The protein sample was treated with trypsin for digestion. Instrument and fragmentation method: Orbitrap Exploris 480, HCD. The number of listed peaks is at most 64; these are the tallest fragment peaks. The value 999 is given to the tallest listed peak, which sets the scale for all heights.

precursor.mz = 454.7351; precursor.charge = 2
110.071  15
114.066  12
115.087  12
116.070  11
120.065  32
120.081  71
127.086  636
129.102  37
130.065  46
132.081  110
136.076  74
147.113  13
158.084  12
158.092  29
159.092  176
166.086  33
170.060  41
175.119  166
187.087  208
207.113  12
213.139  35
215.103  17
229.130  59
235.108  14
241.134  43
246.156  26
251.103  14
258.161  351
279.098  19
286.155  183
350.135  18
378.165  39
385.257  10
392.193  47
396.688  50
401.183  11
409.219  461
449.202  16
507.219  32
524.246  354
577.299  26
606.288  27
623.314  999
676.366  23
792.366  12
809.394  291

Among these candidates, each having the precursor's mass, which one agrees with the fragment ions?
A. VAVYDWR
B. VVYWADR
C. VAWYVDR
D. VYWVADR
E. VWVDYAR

E
The b and y ions that match come to 2 for A, 2 for B, 2 for C, 2 for D and 7 for E.

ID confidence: very strong
Interpreted peaks: imm Y (136.076); y1-NH3 (158.092); imm W (159.092); y1 (175.119); internal-YA-CO (207.113); internal-VD (215.103); y2-NH3 (229.130); internal-YA (235.108); y2 (246.156); internal-DY-CO (251.103); a2 (258.161); internal-DY (279.098); b2 (286.155); internal-DYA (350.135); internal-VDY (378.165); y3-NH3 (392.193); y6-NH3²⁺ (396.688); internal-WVD (401.183); y3 (409.219); internal-VDYA (449.202); y4-NH3 (507.219); y4 (524.246); y5-NH3 (606.288); y5 (623.314); y6-NH3 (792.366); y6 (809.394)